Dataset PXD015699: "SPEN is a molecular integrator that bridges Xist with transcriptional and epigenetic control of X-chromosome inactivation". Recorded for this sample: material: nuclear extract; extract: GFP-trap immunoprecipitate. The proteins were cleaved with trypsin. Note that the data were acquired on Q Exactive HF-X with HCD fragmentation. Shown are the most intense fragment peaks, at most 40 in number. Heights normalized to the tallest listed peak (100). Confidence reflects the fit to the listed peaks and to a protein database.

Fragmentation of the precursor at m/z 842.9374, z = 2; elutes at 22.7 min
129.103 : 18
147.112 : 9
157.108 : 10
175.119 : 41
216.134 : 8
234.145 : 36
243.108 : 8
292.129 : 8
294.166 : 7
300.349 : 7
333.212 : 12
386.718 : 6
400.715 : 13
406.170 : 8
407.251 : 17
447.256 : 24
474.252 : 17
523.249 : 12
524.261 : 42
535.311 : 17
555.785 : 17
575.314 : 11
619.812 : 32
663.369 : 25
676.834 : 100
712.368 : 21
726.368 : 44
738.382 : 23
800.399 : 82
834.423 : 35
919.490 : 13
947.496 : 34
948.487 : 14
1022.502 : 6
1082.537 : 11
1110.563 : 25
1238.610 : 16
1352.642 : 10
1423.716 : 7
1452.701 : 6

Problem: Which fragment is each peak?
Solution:
m/z 676.834: b10(2+)
m/z 726.368: b11(2+)
m/z 234.145: y2
m/z 834.423: precursor-17(2+)
m/z 947.496: b7
m/z 619.812: b9(2+)
m/z 1110.563: b8
m/z 663.369: b5
m/z 447.256: y4
m/z 738.382: y6
m/z 129.103: y1-18
m/z 474.252: b7(2+)
m/z 535.311: b4
m/z 555.785: b8(2+)
m/z 407.251: b3
m/z 1238.610: b9
m/z 400.715: b6(2+)
m/z 333.212: y3
m/z 575.314: y5
m/z 1352.642: b10
m/z 147.112: y1
m/z 406.170: int. YQN
m/z 243.108: int. QN
m/z 292.129: int. YQ
m/z 216.134: y2-18
m/z 294.166: b2
m/z 1022.502: y8

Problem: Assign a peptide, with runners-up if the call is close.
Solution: RHIQQHFYQNVSK 99%

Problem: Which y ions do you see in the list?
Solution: y1, y2, y3, y4, y5, y6 and y8.

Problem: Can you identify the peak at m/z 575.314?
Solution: The ion y5 accounts for m/z 575.314: the last 5 residues (QNVSK), charge 1+.

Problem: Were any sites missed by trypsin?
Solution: Yes, 1: after R1.

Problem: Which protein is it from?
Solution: Zinc finger protein 592 (Znf592, Q8BHZ4), residues 874 to 886; number of other genes with the same peptide: 1.